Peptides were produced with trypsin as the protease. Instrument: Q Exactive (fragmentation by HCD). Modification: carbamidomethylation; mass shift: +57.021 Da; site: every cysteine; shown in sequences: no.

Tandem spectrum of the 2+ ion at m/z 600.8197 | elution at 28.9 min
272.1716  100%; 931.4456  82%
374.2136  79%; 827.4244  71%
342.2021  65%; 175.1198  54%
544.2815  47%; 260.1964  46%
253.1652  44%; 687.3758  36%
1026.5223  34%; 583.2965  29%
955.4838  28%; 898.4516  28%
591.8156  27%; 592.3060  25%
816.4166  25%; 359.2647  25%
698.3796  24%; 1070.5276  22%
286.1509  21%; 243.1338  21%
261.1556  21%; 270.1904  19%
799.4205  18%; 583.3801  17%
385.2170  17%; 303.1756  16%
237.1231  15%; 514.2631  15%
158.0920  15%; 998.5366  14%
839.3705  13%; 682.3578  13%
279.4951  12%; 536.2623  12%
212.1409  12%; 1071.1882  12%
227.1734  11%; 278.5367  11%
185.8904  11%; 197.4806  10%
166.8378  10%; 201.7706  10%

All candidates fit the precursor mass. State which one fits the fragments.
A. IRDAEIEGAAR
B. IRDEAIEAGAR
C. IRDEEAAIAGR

Final answer: B, IRDEAIEAGAR.

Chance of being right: 99%
Fragment ions:
y1-NH3 158.0920
y1 175.1198
internal-IE 243.1338
b2-NH3 253.1652
b2 270.1904
y3-NH3 286.1509
y3 303.1756
y4 374.2136
b3 385.2170
b4 514.2631
y10^2 544.2815
p-H2O^2 591.8156
p-NH3^2 592.3060
y7 687.3758
b6 698.3796
y8 816.4166
b7 827.4244
b8 898.4516
y9 931.4456
b9 955.4838
b10 1026.5223
y10-NH3 1070.5276